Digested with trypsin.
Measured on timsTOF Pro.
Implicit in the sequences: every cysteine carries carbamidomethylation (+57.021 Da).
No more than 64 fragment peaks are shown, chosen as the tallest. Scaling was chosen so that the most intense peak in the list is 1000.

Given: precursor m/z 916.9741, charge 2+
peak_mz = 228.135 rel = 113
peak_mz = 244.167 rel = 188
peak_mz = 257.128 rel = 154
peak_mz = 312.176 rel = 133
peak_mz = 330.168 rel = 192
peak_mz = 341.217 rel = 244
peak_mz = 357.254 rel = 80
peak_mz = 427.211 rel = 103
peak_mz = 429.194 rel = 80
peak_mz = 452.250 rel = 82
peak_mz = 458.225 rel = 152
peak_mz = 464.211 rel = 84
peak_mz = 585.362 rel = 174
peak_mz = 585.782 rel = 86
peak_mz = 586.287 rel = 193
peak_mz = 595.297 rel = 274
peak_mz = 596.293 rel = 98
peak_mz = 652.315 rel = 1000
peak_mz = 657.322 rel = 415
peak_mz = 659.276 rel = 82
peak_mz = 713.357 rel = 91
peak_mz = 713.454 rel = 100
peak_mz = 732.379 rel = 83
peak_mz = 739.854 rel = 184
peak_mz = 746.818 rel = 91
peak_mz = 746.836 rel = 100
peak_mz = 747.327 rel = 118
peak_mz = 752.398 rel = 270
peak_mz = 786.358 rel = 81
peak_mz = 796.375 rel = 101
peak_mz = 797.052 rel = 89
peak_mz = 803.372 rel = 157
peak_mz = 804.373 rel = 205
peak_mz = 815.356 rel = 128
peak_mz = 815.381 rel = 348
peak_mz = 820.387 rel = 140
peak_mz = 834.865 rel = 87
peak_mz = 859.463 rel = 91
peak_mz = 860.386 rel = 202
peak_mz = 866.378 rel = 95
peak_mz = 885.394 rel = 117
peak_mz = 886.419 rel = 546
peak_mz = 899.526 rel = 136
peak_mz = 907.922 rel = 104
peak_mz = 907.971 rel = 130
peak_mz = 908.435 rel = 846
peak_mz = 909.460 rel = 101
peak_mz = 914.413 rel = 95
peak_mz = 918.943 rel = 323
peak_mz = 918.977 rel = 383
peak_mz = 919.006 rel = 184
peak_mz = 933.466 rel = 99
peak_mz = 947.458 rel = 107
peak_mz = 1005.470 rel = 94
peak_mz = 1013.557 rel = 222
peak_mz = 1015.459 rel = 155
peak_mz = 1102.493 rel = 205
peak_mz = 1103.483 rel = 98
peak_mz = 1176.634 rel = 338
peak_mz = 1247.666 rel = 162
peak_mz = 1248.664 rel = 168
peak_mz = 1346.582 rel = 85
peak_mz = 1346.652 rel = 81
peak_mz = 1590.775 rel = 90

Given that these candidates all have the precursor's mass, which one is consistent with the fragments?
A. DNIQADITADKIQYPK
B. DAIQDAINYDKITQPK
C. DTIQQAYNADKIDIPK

Choice C, DTIQQAYNADKIDIPK. b and y ions matched in the spectrum: 2 for A, 2 for B and 16 for C.

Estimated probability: 0.99
Ion assignments: y2 = 244.167, b3 = 330.168, y3 = 357.254, b4 = 458.225, y5 = 585.362, b5 = 586.287, b6 = 657.322, y6 = 713.454, y13++ = 752.398, b7 = 820.387, y15++ = 859.463, y8 = 899.526, parent-H2O++ = 907.971, b9 = 1005.470, y9 = 1013.557, b10-H2O = 1102.493, b10-NH3 = 1103.483, y10 = 1176.634, y11 = 1247.666, y11 isotope = 1248.664
Probable second peptide in the scan: INLFDQSEAYGPADHR, 2+, precursor 916.93. Ions: b2 = 228.135, b3 = 341.217, y5 = 595.297, y7 = 815.381, y8 = 886.419, b8 = 947.458, y9 = 1015.459